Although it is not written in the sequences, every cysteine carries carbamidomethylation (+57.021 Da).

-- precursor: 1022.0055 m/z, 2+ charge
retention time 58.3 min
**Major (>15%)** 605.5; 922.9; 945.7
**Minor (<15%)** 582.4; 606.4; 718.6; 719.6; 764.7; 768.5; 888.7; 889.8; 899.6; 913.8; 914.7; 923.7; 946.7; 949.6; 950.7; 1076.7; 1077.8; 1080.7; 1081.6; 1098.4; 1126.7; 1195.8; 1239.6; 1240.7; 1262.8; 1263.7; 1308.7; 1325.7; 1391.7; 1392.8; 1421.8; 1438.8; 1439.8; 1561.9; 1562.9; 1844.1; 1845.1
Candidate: QAPGQGLEWMGGIIPIFGTA
Match confidence: 90%
Next best: none
Formula: C94H143N23O26S; Calculated mass: 2042.0295 Da; Intensity explained: 49%; Cleavages seen: 9 of 19; Precursor neutral mass: 2041.996 Da; Order taken from the database: Q1-A2, P3-Q5, G6-L7, G12-I13, P15-A20
Fragment matches: 605.5 is y(6), 945.7 is y(10), 1262.8 is y(12), 1076.7 is y(11), 718.6 is y(7), 946.7 is y(10) 13C, 1263.7 is y(12) 13C, 606.4 is y(6) 13C, 1438.8 is b(14), 1077.8 is y(11) 13C, 1391.7 is y(13), 1439.8 is b(14) 13C, 1308.7 is b(13)-NH3, 950.7 is b(9)-NH3, 1421.8 is b(14)-NH3, 1081.6 is b(10)-NH3, 1392.8 is y(13) 13C, 1844.1 is y(18), 888.7 is y(9), 719.6 is y(7) 13C, 1325.7 is b(13), 1561.9 is y(15), 949.6 is b(9)-H2O, 1080.7 is b(10)-H2O

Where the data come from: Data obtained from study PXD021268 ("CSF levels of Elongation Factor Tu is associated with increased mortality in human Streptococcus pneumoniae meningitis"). The sample material stems from Homo sapiens. Experimental condition: material: cerebrospinal fluid; clinical group: pneumococcal meningitis; time: hospital admission, before antibiotics. For digestion, trypsin was used. MS/MS on LTQ Orbitrap, fragmentation by CID. Expect fragment mass errors of up to 0.5 m/z.